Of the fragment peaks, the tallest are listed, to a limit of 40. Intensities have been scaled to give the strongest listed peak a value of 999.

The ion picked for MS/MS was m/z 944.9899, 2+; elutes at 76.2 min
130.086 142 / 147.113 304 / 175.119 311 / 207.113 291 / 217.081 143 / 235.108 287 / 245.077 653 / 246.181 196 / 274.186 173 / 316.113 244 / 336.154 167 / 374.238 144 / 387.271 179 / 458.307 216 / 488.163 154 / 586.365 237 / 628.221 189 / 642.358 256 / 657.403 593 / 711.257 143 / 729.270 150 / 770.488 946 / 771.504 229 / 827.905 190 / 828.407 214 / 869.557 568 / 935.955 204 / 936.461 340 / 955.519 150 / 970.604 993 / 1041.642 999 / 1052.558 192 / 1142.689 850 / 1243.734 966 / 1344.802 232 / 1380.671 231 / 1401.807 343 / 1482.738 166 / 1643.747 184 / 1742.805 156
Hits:
  DEAGDGTTTATVLAQAIVR (prob. 0.90)
PTMs: none; Chemical formula: C78H133N23O31; Intensity explained: 67%; Protein match: Chaperonin GroEL (groEL1, A1B877); Location: 83-101; Termini: one end was not made by the enzyme
Peak identities: 1041.642: y10, 970.604: y9, 1243.734: y12, 770.488: y7, 1142.689: y11, 245.077: b2, 657.403: y6, 869.557: y8, 1401.807: y14, 175.119: y1, 316.113: b3, 586.365: y5, 458.307: y4, 628.221: b7-H2O, 387.271: y3, 274.186: y2, 488.163: b5, 729.270: b8-H2O, 217.081: a2

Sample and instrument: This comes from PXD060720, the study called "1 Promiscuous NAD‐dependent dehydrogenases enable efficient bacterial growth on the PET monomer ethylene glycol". Material from Paracoccus denitrificans SD1 was analysed. Recorded for this sample: material: cells. Proteins were digested with trypsin. The instrument was Orbitrap Exploris 480, and the fragmentation method was HCD.